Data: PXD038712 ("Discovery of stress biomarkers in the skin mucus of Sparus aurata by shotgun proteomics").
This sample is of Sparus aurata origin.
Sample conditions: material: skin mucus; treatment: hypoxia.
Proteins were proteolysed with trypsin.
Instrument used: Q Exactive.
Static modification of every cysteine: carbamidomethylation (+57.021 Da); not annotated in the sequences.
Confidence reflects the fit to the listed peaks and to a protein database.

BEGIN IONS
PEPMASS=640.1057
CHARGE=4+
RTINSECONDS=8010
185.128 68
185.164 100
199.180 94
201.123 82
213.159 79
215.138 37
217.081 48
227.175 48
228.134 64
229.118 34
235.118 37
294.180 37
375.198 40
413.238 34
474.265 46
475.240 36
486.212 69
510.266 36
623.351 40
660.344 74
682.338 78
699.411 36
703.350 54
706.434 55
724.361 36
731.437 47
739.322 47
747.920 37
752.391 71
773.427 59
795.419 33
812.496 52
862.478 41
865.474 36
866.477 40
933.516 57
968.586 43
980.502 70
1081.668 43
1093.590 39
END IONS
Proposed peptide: VLVQIQGNQIHQVGNLLLDHYR
Estimated confidence: 60%
Also possible: none
Precursor neutral mass: 2556.394 Da
Matched peaks:
475.240	y3
703.350	y5
235.118	y5+++
213.159	b2
724.361	y12-NH3++
862.478	b16-H2O++
185.164	a2